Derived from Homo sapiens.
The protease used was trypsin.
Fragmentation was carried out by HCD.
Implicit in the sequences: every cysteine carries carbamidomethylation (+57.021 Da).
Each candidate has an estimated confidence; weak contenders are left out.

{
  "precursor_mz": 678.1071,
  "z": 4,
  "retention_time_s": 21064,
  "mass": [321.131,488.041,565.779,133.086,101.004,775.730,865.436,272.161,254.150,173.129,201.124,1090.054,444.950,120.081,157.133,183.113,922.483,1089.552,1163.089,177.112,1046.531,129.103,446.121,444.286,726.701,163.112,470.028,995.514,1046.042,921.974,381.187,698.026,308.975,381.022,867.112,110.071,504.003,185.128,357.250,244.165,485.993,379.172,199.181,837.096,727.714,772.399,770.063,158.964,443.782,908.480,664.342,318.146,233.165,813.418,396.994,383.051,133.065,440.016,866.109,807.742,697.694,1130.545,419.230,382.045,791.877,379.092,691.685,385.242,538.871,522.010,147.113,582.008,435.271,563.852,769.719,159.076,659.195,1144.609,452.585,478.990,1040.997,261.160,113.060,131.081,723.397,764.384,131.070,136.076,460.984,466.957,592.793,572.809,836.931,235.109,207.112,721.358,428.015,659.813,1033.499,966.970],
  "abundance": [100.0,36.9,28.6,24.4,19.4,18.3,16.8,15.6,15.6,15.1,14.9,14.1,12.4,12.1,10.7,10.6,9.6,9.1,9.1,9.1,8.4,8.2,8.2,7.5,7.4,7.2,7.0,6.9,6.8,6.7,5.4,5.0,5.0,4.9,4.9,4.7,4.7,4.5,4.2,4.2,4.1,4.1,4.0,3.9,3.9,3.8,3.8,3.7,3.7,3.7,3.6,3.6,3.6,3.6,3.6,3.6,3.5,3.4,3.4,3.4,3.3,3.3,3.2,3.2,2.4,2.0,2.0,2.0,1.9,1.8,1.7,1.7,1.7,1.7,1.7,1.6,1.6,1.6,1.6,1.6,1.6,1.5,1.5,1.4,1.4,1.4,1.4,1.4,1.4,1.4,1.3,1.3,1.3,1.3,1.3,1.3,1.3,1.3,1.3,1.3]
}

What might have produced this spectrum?
ISAIFSTFIGEHYVHVNATYVNVK - 0.99

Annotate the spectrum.
y20+++ (775.73), y15++ (865.44), b3 (272.16), b3-H2O (254.15), a2 (173.13), b2 (201.12), y19++ 13C (1090.05), immonium F (120.08), b2-H2O (183.11), y16++ 13C (922.48), y19++ (1089.55), y20++ (1163.09), y1-H2O (129.10), y19+++ (726.70), y17++ (995.51), y18++ (1046.04), y16++ (921.97), y18+++ 13C (698.03), immonium H (110.07), a4 (357.25), a3 (244.17), y22+++ (837.10), y13++ (772.40), y8 (908.48), y21+++ (813.42), y23+++ (866.11), y18+++ (697.69), int SAIF (419.23), b4 (385.24), y1 (147.11), y10 (1144.61), y6 (723.40), immonium Y (136.08), y10++ (572.81), y14++ (836.93)

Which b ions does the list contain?
b2, b3 and b4.

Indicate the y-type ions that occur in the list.
y1, y6, y8, y10, y13, y14, y15, y16, y17, y18, y19, y20, y21, y22 and y23.

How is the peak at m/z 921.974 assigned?
For m/z 921.974, the assignment is y16++: the last 16 residues (IGEHYVHVNATYVNVK), charge 2+.